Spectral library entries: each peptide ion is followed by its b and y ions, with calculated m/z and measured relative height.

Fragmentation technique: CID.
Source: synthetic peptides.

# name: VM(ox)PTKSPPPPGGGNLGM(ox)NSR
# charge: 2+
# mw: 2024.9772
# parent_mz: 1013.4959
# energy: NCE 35
#Ion m/z	Abundance	Ion
376.194	0.01	y3
445.212	0.03	b4
523.229	0.01	y4
538.251	0.01	y11++
553.289	0.01	b11++
573.307	0.03	b5
580.251	0.02	y5
581.800	0.01	b12++
586.777	0.03	y12++
660.339	0.31	b6
667.332	0.01	b14++
683.830	0.19	y14++
693.335	0.03	y6
752.385	0.02	b16++
757.391	0.03	b7
791.394	0.05	y16++
807.378	0.02	y7
854.444	0.02	b8
864.399	0.03	y8
890.444	0.55	y18++
921.421	0.06	y9
926.440	0.02	b19++
951.497	0.01	b9
963.962	0.02	y19++
978.442	0.10	y10
1075.495	0.04	y11
1105.571	0.01	b11
1162.593	0.01	b12
1172.548	0.05	y12
1219.614	0.01	b13
1269.600	0.15	y13
1333.657	0.01	b14
1366.653	1.00	y14
1453.685	0.26	y15
1581.780	0.02	y16
1650.798	0.01	b17
1682.828	0.01	y17
1779.881	0.01	y18
1851.873	0.01	b19

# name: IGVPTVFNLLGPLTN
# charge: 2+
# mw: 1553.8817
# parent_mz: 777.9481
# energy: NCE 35
#Ion m/z	Abundance	Ion
234.108	0.02	y2
270.181	0.02	b3
347.193	0.01	y3
367.234	0.01	b4
444.245	0.21	y4
468.282	0.09	b5
501.267	0.56	y5
567.350	0.27	b6
614.351	0.40	y6
714.419	0.36	b7
727.435	0.15	y7
828.461	0.08	b8
841.478	0.23	y8
941.545	0.23	b9
988.546	0.22	y9
1054.630	1.00	b10
1087.615	0.04	y10
1111.651	0.37	b11
1285.715	0.13	y12
1321.788	0.14	b13
1422.836	0.04	b14

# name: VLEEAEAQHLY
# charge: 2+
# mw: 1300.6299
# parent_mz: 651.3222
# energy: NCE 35
#Ion m/z	Abundance	Ion
213.160	0.23	b2
295.165	0.15	y2
342.202	0.13	b3
380.685	0.01	y6++
416.203	0.02	y7++
432.224	0.68	y3
471.245	0.27	b4
504.243	0.75	b9++
542.282	0.34	b5
545.246	0.27	y9++
560.785	1.00	b10++
601.788	0.16	y10++
631.320	0.92	y5
671.325	0.39	b6
742.362	0.39	b7
760.362	0.69	y6
831.400	0.57	y7
870.420	0.48	b8
960.442	0.52	y8
1007.479	0.43	b9
1089.485	0.77	y9
1120.563	0.25	b10
1202.569	0.02	y10